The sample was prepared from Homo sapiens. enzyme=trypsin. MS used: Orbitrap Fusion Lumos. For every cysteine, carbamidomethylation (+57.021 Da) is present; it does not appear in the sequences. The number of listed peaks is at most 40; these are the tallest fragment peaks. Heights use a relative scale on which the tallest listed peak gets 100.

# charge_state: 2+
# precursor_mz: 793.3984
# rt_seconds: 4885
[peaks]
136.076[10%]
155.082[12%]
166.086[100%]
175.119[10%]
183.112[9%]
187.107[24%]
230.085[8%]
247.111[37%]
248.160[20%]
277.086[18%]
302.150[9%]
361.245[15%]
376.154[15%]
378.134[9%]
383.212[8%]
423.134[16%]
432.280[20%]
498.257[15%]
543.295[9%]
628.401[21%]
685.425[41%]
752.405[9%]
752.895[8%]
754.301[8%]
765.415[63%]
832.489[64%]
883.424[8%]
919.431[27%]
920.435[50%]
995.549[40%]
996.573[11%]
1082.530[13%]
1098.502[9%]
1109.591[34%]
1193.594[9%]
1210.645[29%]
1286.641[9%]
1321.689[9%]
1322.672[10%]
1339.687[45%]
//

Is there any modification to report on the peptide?
Yes, specifically oxidation on M2.

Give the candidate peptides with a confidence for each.
VM[+15.9949]ETNYFGPVALTK 0.99

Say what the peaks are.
{"imm Y": 136.076, "internal-GP": 155.082, "b2-CH4SO+": 183.112, "b2+": 247.111, "y2+": 248.160, "internal-M[+15.9949]E": 277.086, "internal-FGP": 302.150, "y3+": 361.245, "b3+": 376.154, "internal-M[+15.9949]ET": 378.134, "y4+": 432.280, "y6+": 628.401, "y7+": 685.425, "b6+": 754.301, "y8+": 832.489, "y9+": 995.549, "y10+": 1109.591, "y11+": 1210.645, "y12-H2O+": 1321.689, "y12-NH3+": 1322.672, "y12+": 1339.687}

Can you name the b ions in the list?
b2, b3 and b6.

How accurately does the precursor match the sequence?
The calculated m/z is 793.4002, so the error is -2.2 ppm.

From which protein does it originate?
Dehydrogenase/reductase SDR family member 7B (DHRS7B, Q6IAN0), residues 162 to 175.

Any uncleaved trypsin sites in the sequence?
Missed sites: 0.